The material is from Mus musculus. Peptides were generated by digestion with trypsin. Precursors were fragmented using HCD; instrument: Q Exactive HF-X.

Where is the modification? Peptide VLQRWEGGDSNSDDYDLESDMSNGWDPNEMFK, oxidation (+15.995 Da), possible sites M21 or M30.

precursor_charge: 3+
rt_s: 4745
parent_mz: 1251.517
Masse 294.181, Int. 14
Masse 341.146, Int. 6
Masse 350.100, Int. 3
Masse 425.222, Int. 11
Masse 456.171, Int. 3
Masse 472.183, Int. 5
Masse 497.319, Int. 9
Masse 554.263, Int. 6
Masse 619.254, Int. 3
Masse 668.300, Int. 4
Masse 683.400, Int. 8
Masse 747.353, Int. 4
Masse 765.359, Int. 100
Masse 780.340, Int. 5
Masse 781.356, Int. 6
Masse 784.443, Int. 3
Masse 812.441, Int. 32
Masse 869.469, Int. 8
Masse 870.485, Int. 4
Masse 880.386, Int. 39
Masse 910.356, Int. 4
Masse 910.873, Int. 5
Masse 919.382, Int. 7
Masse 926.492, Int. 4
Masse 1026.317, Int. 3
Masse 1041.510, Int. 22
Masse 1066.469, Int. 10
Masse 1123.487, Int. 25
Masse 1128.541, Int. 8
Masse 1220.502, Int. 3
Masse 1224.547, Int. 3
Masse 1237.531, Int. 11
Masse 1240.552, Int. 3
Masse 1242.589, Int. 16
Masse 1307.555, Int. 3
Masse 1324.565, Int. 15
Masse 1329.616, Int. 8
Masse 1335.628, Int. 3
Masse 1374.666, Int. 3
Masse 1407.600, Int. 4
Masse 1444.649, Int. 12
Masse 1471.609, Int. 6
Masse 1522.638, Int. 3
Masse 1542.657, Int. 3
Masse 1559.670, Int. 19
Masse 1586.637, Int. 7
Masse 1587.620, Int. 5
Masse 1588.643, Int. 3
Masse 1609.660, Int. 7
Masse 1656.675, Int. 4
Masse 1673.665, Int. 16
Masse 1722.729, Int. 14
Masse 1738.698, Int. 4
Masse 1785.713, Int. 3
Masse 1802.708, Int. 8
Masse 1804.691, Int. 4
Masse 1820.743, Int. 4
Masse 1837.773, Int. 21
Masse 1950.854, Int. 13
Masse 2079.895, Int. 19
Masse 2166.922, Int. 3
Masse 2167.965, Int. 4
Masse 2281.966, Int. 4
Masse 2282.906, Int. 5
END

With the modification at M21, the peptide reads VLQRWEGGDSNSDDYDLESDM[+15.9949]SNGWDPNEMFK. Modification at M21 explains y6 at 765.359, y7 at 880.386 and y9 at 1123.487; modification at M30 does not.

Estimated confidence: almost certain, 99%
Fragment assignments: y2 (294.18), int(PNE) (341.15), int(SDM[+15.9949]) (350.10), y3 (425.22), int(DPNE) (456.17), int(PNEM) (472.18), b4 (497.32), y4 (554.26), int(PNEMF) (619.25), y5 (668.30), b5 (683.40), y6-18 (747.35), y6 (765.36), b14^2+ (780.34), a6 (784.44), b6 (812.44), b7 (869.47), y7 (880.39), b16-17^2+ (910.87), b16^2+ (919.38), b8 (926.49), b9 (1041.51), y8 (1066.47), y9 (1123.49), b10 (1128.54), y10-17 (1220.50), y10 (1237.53), b11 (1242.59), y11-17 (1307.56), y11 (1324.57), b12 (1329.62), y12-64 (1407.60), b13 (1444.65), y12 (1471.61), y13-64 (1522.64), b14-17 (1542.66), b14 (1559.67), y13 (1586.64), y14-64 (1609.66), y14 (1673.67), b15 (1722.73), y15-64 (1738.70), y15 (1802.71), b16-17 (1820.74), b16 (1837.77), b17 (1950.85), b18 (2079.90), b19 (2166.92), b20 (2281.97)